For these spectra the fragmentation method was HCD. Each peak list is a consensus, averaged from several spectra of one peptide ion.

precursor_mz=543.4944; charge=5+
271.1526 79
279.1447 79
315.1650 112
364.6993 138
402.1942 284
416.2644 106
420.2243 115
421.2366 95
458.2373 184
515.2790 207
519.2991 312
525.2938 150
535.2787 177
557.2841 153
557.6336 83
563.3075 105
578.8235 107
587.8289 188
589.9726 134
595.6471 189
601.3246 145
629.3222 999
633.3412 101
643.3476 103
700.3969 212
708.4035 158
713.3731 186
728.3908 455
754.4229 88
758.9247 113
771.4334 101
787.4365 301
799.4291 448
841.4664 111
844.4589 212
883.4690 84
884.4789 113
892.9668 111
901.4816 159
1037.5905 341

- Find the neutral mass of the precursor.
  That works out to 2712.436 Da: (m/z − 1.00728) × 5.

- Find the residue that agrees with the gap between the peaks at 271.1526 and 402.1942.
  For a gap of 131.0416, the match is methionine (M), with residue mass 131.0405.

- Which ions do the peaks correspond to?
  {"b2": 271.15, "y5^2": 279.14, "b5^2": 315.17, "b6^2": 364.70, "b3": 402.19, "y4": 420.22, "y8^2": 421.24, "b4": 515.28, "y10^2": 519.30, "y15^3": 525.29, "y5": 557.28, "y16^3": 563.31, "y11-H2O^2": 578.82, "y11^2": 587.83, "y17^3": 601.32, "b5": 629.32, "y12-NH3^2": 643.35, "a6": 700.40, "y13^2": 708.40, "y7": 713.37, "b6": 728.39, "y14^2": 758.92, "y22^3": 771.43, "y15^2": 787.44, "b7": 799.43, "y8": 841.47, "y16^2": 844.46, "y17-NH3^2": 892.97, "y17^2": 901.48, "y10": 1037.59}

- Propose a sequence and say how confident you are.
  RNMINVALNNGTLQHPVKGVHTGSR
Probability correct: 0.99

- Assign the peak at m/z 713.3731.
  The identity of the m/z 713.3731 peak is y7: the last 7 residues (GVHTGSR), charge 1+.

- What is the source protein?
  Small ribosomal subunit protein uS5 (rpsE, P0A7W1), residues 69 to 93.

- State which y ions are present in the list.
  y4, y5, y7, y8, y10, y11, y13, y14, y15, y16, y17 and y22.